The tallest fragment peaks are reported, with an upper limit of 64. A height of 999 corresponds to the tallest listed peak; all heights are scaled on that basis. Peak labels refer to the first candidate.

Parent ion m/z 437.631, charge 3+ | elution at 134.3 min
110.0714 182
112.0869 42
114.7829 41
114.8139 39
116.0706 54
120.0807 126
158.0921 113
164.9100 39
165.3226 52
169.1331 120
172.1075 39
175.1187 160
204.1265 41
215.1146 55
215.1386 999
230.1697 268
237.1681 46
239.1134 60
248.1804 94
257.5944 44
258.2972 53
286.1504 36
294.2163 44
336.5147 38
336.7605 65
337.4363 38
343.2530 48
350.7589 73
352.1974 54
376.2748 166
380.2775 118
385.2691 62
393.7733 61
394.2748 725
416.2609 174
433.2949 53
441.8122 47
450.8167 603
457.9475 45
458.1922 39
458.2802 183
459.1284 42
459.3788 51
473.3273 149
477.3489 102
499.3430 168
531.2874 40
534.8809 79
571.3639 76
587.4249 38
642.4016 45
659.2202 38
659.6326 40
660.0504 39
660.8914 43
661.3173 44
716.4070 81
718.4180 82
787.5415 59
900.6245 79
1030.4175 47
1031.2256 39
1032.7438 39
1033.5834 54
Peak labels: 215.14 -> y2; 394.27 -> b3²⁺; 450.82 -> b4²⁺; 230.17 -> cleaved tag; 499.34 -> b5²⁺; 900.62 -> b4; 350.76 -> b2²⁺; 385.27 -> b3-H2O²⁺; 787.54 -> b3; 441.81 -> b4-H2O²⁺; 294.22 -> b1²⁺; 587.42 -> b1
Sequence: (+229.16)-K(+229.16)LSLPVPV
How sure: 0.98
Next best: none
Modified residues: a TMT 6/10/11-plex tag on the N-terminus and a TMT 6/10/11-plex tag on K1
Formula: C57[13C]8H113N11[15N]2O14
Backbone bonds with an ion: 6 of 7
Observed mass: 1309.871 Da
Order not shown by the fragments: P7-V8

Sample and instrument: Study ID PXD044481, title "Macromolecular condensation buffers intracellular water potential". Origin (species): Mus musculus. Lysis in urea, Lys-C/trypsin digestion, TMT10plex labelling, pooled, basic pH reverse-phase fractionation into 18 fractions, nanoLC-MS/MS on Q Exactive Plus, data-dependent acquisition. Sample conditions: material: primary lung fibroblasts; tmt channels: control, hypoosmotic, hyperosmotic, low temperature, high temperature (duplicates) mixed in one run. enzyme=trypsin. Fragmented by HCD.